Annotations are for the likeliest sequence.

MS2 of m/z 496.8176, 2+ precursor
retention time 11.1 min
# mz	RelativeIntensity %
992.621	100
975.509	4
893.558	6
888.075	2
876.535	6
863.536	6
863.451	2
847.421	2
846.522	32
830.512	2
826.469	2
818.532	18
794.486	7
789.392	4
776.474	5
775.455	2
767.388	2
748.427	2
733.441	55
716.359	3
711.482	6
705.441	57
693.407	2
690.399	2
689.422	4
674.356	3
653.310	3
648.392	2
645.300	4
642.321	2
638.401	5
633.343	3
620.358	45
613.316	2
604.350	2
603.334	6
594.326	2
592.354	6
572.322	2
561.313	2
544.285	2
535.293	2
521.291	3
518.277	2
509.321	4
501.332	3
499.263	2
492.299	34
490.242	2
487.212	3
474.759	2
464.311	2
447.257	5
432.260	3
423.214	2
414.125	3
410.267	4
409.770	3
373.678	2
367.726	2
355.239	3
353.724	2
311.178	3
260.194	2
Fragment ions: 260.194 y2+ +LK, 501.332 y4+ +QL, 638.401 y5+ +H, 794.486 y6+ +R, 893.558 y7+ +V, 355.239 b3+ +VVR, 492.299 b4+ +H, 620.358 b5+ +Q, 733.441 b6+ +L, 846.522 b7+ +L, 876.535 y7-NH3+, 603.334 b5-NH3+, 464.311 a4+, 592.354 a5+, 705.441 a6+, 818.532 a7+, 992.621 parent+, 521.291 internal-VRHQ
Peptide: VVRHQLLK
Confidence: 0.99
Mods: none
Elemental formula: C45H81N15O10
Precursor error: -8.5 ppm
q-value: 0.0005
Source protein: Cytochrome c oxidase subunit 7C, mitochondrial (COX7C, P15954)
Organism: Homo sapiens
Residues whose order the peaks leave open: none

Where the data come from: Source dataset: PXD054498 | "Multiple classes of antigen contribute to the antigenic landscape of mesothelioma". Sample source (organism): Homo sapiens. The sample: material: pleural effusion cells; clinical group: epithelioid malignant pleural mesothelioma; extract: HLA class I peptides (W6/32 immunoprecipitation). The peptides were not produced by a protease digestion step. Acquisition instrument: Bruker Daltonics timsTOF series.